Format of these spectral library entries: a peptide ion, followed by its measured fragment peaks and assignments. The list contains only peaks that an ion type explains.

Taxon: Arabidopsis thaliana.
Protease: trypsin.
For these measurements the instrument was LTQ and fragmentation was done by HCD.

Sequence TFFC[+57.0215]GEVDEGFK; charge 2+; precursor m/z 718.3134
102.054; 25 imm E
120.081; 470 imm F
129.102; 100 y1-H2O
130.086; 49 y1-NH3
133.043; 53 imm C(cam)
147.112; 111 y1
187.071; 31 internal-GE
221.128; 999 a2
249.122; 440 b2
280.108; 30 internal-FC[+57.0215]-CO
294.180; 32 y2
308.105; 94 internal-FC[+57.0215]
347.101; 36 internal-C[+57.0215]GE
351.203; 87 y3
396.191; 41 b3
462.237; 29 y4-H2O
480.244; 112 y4
494.172; 22 internal-FC[+57.0215]GE
520.721; 38 y9++
595.270; 97 y5
694.338; 76 y6
823.377; 36 y7
880.402; 257 y8
1023.399; 24 y9-NH3
1040.432; 160 y9
1187.491; 148 y10
ID confidence: 99%

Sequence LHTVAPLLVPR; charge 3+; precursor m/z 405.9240
110.072; 209 imm H
112.087; 86 imm R-NH3
158.092; 196 y1-NH3
175.119; 999 y1
251.149; 228 b2
255.144; 224 y2-NH3
272.171; 548 y2
310.181; 115 b6++
352.196; 118 b3
371.239; 410 y3
451.266; 391 b4
484.324; 858 y4
494.306; 80 a5
504.293; 171 b5-H2O
522.303; 677 b5
597.414; 195 y5
732.443; 87 b7
ID confidence: 99%